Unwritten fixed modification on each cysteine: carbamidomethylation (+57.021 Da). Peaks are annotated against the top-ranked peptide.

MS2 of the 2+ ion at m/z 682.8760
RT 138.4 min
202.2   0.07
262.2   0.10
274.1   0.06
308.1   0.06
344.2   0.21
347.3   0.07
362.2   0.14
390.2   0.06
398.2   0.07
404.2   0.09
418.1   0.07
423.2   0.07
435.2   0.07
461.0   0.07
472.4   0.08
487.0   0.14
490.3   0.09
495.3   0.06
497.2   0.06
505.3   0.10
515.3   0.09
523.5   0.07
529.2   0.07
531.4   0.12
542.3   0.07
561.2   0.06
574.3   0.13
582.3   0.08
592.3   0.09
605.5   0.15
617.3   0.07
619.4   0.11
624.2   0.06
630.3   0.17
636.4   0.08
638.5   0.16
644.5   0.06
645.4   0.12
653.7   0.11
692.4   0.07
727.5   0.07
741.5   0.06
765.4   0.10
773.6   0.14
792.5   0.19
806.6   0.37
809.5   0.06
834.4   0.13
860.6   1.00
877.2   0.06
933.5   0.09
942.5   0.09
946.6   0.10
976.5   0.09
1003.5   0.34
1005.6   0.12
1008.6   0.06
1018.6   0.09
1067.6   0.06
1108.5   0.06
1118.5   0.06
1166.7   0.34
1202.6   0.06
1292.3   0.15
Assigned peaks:
y3 +TVK	347.3
y5 +IA	531.4
y6 +L	644.5
y7 +E	773.6
y8 +S	860.6
y9 +E(+14.02)	1003.5
y10 +Y	1166.7
b3 +TPY	362.2
b4 +E(+14.02)	505.3
b5 +S	592.3
b7 +EL	834.4
b9 +IA	1018.6
b3-H2O	344.2
b5-H2O	574.3
Leading candidate: TPYE(+14.02)SELIATVK
Match confidence: 90%
Modified residues: methylation on E4; Molecular formula: C62H101N13O21; Explained intensity: 39%; Bonds covered: 7 of 11

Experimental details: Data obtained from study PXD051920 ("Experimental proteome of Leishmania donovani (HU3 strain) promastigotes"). The sample under study is from Leishmania donovani. The sample: strain: HU3; material: promastigote cells; time: mid-logarithmic growth phase; medium: RPMI with 10% fetal bovine serum and hemin. Peptides were generated by digestion with trypsin. Data were collected on LTQ Orbitrap Velos. The fragment scans are low resolution (about ±0.5 m/z).